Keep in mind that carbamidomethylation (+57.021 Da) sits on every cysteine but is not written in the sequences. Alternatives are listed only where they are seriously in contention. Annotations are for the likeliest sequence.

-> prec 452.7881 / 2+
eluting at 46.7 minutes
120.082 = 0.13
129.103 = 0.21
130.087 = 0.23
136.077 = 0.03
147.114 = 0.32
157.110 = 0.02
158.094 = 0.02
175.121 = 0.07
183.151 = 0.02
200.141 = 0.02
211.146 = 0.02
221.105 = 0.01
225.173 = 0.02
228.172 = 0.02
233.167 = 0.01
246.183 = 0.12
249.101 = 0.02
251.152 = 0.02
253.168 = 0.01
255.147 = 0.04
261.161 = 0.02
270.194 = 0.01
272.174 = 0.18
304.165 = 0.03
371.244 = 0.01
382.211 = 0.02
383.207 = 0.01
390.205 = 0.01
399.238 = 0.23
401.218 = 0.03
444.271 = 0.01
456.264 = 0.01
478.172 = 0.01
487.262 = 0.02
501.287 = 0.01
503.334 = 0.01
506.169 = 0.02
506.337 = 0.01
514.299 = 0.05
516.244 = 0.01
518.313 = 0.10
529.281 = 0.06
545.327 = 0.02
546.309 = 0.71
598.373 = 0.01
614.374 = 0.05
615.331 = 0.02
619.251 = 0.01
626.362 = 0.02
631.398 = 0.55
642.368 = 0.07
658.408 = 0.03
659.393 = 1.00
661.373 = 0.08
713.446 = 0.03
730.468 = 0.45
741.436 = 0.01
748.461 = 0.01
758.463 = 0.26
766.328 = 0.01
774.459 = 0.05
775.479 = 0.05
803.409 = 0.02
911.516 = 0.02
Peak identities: y1 +K (147.114); y2 +V (246.183); y4 +FL (506.337); y6 +IE (748.461); b2 +RI (270.194); b3 +E (399.238); b4 +F (546.309); b5 +L (659.393); b6 +V (758.463); y1-H2O (129.103); y1-NH3 (130.087); y2-H2O (228.172); b2-NH3 (253.168); b3-NH3 (382.211); b4-NH3 (529.281); b5-NH3 (642.368); b6-NH3 (741.436); a3 (371.244); a4 (518.313); a5 (631.398); a6 (730.468); precursor-NH3 2+ (444.271); int FL-CO (233.167); int FL (261.161); int IEF (390.205); Imm-F (120.082)
Leading candidate: RIEFLVK
Estimated confidence: 99%
Alternatives: -
Chemical formula: C43H73N11O10
Monoisotopic mass: 903.5542 Da
Precursor error: +8.2 ppm
Explained intensity: 81%
Backbone bonds with an ion: 6 of 6
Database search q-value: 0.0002
Precursor neutral mass: 903.562 Da
Residues the ladder does not order: none

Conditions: The digest was prepared with trypsin. Spectra were recorded on Orbitrap Fusion Lumos using HCD fragmentation.